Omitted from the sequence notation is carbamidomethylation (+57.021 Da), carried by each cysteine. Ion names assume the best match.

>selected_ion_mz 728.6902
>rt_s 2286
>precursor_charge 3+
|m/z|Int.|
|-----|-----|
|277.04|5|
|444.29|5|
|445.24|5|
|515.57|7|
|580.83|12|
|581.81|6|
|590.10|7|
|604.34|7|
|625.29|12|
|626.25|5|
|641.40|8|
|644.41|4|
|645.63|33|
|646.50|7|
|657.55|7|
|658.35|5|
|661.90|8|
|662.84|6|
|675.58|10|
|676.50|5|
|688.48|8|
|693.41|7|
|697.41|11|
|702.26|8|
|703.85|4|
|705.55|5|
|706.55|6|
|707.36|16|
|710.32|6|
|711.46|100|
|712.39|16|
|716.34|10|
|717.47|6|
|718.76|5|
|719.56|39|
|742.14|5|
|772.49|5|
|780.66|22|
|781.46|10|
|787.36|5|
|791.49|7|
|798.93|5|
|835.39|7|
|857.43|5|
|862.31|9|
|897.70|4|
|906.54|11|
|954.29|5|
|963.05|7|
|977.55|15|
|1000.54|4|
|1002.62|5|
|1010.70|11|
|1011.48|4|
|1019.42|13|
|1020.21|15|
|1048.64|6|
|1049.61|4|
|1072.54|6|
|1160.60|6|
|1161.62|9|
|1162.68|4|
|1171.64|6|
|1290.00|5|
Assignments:
* 444.29 = y4
* 445.24 = b4-NH3
* 604.34 = b11^2
* 644.41 = y6
* 661.90 = b12^2
* 697.41 = b13^2
* 791.49 = y7
* 835.39 = b15^2
* 906.54 = b17^2
* 963.05 = b18^2
* 977.55 = y9
* 1010.70 = b19-H2O^2
* 1019.42 = b19^2
* 1048.64 = y10
* 1049.61 = y10+i
* 1161.62 = y11
* 1162.68 = y11+i
Proposed peptide: GM[+15.9949]KEEDMSVIADAFEAALIK
Est. probability: 0.70
Not ruled out: GMKEEDM[+15.9949]SVIADAFEAALIK - 0.25

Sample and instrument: Source species: Eubacterium limosum. Conditions of this sample: strain: ATCC 8486; genome: CP019962.1; material: cells; treatment: gamma-butyrobetaine as growth substrate; dose: 50 mM; medium: defined anaerobic low salt medium. The protein sample was treated with trypsin for digestion. Instrument for these spectra: Orbitrap Fusion. Fragment tolerance: 0.5 m/z.